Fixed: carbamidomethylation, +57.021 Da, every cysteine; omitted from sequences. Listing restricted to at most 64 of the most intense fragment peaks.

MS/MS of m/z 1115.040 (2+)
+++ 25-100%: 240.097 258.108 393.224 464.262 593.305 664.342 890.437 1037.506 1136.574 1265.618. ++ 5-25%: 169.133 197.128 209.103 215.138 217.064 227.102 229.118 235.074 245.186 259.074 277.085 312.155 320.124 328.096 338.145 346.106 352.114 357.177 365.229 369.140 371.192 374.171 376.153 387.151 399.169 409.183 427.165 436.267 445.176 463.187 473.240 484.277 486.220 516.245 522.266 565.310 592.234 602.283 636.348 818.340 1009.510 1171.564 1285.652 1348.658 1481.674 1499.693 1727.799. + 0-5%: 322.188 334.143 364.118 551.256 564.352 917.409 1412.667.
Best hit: AAIHAEAPEFVEM[Oxidation]SVEQEIL (confident)
PTMs: oxidation on M13; Chemical formula: C98H153N23O34S; Theoretical neutral mass: 2228.0671 Da; Explained intensity: 84%; Cleavages seen: 11 of 19; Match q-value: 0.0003; Source protein: ATP synthase subunit beta, mitochondrial (atp-2, P46561); Residues: 173-192; Species: Caenorhabditis elegans
Peak assignments: [(209.103, "HA internal"), (217.064, "M[Oxidation]S-H2O internal"), (227.102, "PE internal"), (229.118, "VE internal"), (235.074, "M[Oxidation]S internal"), (240.097, "EQ-H2O internal"), (245.186, "y_2"), (258.108, "EQ internal"), (259.074, "EM[Oxidation]-H2O internal"), (277.085, "EM[Oxidation] internal"), (322.188, "AIH internal"), (334.143, "M[Oxidation]SV internal"), (338.145, "HAE internal"), (346.106, "EM[Oxidation]S-H2O internal"), (357.177, "VEQ internal"), (364.118, "EM[Oxidation]S internal"), (365.229, "a_4"), (369.140, "EQE-H2O internal"), (371.192, "QEI internal"), (374.171, "PEF internal"), (376.153, "VEM[Oxidation] internal"), (387.151, "EQE internal"), (393.224, "b_4"), (409.183, "HAEA internal"), (436.267, "a_5"), (463.187, "VEM[Oxidation]S internal"), (464.262, "b_5"), (473.240, "PEFV internal"), (484.277, "y_4-H2O"), (486.220, "VEQE internal"), (565.310, "a_6"), (593.305, "b_6"), (602.283, "PEFVE internal"), (636.348, "a_7"), (664.342, "b_7"), (890.437, "b_9"), (1009.510, "a_10"), (1037.506, "b_10"), (1136.574, "b_11"), (1265.618, "b_12"), (1348.658, "b_13-CH4SO"), (1481.674, "b_14-H2O"), (1499.693, "b_14"), (1727.799, "b_16")]

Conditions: Source species: Caenorhabditis elegans. Experimental condition: strain: syp-4::ha(ie29); gfp::cosa-1(meIs8); genotype: HA-tagged SYP-4, GFP-tagged COSA-1; material: meiotic nuclei from germline; time: young adult (48 hours after L1); medium: peptone-enriched nematode growth medium with E. coli OP50; treatment: bait: anti-HA antibody (SYP-4::HA); extract: anti-HA immunoprecipitation, in-gel digestion. The protein sample was treated with chymotrypsin for digestion.